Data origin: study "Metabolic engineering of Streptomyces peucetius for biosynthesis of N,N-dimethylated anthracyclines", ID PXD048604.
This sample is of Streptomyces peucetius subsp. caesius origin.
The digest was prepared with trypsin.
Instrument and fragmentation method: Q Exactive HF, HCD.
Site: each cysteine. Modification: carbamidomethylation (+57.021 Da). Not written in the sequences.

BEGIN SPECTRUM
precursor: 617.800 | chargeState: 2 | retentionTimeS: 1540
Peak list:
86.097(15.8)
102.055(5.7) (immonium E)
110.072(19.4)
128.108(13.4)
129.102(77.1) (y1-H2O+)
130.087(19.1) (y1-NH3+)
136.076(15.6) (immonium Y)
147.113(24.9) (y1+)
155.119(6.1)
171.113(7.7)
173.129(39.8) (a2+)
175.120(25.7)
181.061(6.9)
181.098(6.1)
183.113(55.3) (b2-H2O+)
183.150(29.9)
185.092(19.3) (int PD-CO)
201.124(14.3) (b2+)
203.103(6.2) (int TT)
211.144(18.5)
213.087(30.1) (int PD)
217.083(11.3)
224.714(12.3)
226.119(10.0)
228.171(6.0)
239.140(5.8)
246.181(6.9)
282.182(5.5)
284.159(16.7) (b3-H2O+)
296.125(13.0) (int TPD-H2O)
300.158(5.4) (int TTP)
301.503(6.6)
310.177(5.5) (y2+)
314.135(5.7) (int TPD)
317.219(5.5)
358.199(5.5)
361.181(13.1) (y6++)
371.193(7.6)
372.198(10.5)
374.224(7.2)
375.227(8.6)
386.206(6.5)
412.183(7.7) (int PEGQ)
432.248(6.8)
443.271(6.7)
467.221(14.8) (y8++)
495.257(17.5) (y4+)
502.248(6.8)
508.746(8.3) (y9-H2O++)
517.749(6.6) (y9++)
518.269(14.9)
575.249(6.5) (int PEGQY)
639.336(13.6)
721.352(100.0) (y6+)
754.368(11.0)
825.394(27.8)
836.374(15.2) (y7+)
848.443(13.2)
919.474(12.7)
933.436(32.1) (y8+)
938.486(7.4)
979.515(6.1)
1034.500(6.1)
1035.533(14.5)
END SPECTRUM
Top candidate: VTTPDPEGQYK (very strong, 99%)
Intensity explained: 58% | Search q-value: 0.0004 | Protein: Chaperone protein ClpB (clpB, A0ABY6ILD4) | Residues: 150-160 | Order taken from the database: V1-T2, P6-E7, G8-Q9
Probable second peptide in the scan: TVPLADAAQGHR/2 at m/z 618.33, with y1+ 175.120, y6+ 639.336, y8+ 825.394, y9+ 938.486, y10+ 1035.533